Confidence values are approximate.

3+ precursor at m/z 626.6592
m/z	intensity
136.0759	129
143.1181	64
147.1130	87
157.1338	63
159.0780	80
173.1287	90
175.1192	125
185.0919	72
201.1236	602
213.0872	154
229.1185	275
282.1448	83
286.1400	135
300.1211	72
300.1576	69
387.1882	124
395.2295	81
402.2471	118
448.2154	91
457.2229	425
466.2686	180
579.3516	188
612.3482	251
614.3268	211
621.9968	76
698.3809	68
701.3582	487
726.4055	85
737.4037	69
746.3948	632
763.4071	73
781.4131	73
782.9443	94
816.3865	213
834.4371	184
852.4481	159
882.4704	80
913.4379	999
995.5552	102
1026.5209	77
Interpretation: DLGTPPSLALPDSPDQVR
Match confidence: very strong
Chemical formula: C81H132N22O29; Share of listed intensity explained: 82%; Backbone bonds with an ion: 11 of 17; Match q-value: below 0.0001; Order taken from the database: D1-L2, P5-L8, P14-D15, Q16-V17
Interpreted peaks:
- 159.0780: GT internal
- 175.1192: y1+
- 185.0919: PS internal
- 201.1236: a2+
- 213.0872: PD internal
- 229.1185: b2+
- 282.1448: PPS internal
- 286.1400: b3+
- 300.1211: PDS internal
- 387.1882: b4+
- 395.2295: PPSL internal
- 402.2471: y3+
- 448.2154: y8-H2O++
- 457.2229: y8++
- 466.2686: PPSLA internal
- 579.3516: PPSLAL internal
- 614.3268: y5+
- 701.3582: y6+
- 746.3948: y14++
- 763.4071: b8-H2O+
- 781.4131: b8+
- 816.3865: y7+
- 834.4371: b9-H2O+
- 852.4481: b9+
- 913.4379: y8+
- 1026.5209: y9+

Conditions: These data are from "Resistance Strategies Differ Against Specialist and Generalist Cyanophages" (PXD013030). The sample: organism: Synechococcus; treatment: cyanophage infection. Digestion was done with trypsin. Acquisition: HCD on Q Exactive.